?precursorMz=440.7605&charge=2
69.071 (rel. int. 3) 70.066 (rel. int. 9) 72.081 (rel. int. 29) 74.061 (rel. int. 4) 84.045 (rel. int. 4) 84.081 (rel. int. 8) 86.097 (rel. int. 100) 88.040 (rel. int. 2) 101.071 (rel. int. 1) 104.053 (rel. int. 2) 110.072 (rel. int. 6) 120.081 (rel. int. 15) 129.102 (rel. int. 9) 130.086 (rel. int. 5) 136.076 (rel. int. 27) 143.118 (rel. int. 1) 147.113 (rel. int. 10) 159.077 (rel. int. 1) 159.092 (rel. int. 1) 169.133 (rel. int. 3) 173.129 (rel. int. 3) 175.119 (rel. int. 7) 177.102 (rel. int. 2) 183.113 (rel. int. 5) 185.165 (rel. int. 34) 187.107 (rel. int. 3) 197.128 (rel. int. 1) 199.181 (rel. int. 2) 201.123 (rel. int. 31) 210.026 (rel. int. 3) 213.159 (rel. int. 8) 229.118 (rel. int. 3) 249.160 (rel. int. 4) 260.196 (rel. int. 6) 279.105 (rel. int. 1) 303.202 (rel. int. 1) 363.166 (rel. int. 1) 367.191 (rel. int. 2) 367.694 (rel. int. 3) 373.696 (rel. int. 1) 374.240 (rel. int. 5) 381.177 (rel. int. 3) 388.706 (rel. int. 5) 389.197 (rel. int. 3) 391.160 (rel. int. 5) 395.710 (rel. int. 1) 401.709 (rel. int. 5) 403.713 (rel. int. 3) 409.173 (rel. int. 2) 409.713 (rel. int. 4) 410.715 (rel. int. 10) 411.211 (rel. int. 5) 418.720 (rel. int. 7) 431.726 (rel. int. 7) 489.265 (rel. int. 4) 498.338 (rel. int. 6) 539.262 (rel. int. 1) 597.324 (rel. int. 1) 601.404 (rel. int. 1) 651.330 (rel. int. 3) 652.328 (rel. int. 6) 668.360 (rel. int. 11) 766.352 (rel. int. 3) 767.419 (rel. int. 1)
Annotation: y1+ 147.113, y2+ 260.196, y5+ 597.324, y6+ 668.360, b2+ 213.159, y1-H2O+ 129.102, y1-NH3+ 130.086, y6-NH3+ 651.330, a2+ 185.165, AS internal 159.077, ASSY internal 409.173, V immonium 72.081, K-NH3 immonium 84.081, L/I immonium 86.097, Y immonium 136.076
Suggested sequence: LVASSYIK - strong, 95%
Chemical formula: C41H69N9O12 | Calculated mass: 879.5066 Da | Cleavages seen: 4 of 7 | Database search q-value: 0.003 | Precursor neutral mass: 879.506 Da

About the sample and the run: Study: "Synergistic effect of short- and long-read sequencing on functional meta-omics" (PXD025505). The study compares short-read, long-read and hybrid metagenomic assemblies for gene and protein prediction. For one human fecal sample from a healthy volunteer, metatranscriptomic and metaproteomic data were used to check the metagenome-based protein predictions. The single metaproteomic run is searched against the predicted protein databases. Proteins co-extracted from frozen feces (Qiagen AllPrep, APP buffer precipitation); 1 µg run into one SDS gel band, in-gel reduction, alkylation and trypsin digestion; nanoLC-MS/MS with a 120 min gradient on a Q Exactive HF, data-dependent top-10. Digestion enzyme: trypsin. Instrument: Q Exactive HF.